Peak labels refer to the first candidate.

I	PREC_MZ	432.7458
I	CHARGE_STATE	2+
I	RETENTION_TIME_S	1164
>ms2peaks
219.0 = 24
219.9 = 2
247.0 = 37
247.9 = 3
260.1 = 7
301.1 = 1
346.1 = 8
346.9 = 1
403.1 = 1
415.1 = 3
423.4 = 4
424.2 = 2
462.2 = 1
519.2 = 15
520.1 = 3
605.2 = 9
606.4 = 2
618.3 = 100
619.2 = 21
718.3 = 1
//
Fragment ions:
- 219.0: a2
- 247.0: b2
- 260.1: y2
- 346.1: b3
- 403.1: b4
- 519.2: y5
- 520.1: y5 iso1
- 605.2: b6
- 606.4: b6 iso1
- 618.3: y6
- 619.2: y6 iso1
- 718.3: b7
Peptide call: FVVGSDLK, 99%
Theoretical neutral mass: 863.4753 Da
Precursor mass error: +2.1 ppm
Bond coverage: 5 of 7
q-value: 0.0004
Specificity: one end was not made by the enzyme
Order not fixed by the main ion series: F1-V2, S5-D6

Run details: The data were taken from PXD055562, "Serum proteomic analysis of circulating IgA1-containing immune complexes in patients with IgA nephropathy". The sample was taken from Homo sapiens. Sample details: material: blood serum; extract: monomeric IgA1 fraction. Protease used: trypsin. Recorded on LTQ Orbitrap Velos. Expect fragment mass errors of up to 0.5 m/z.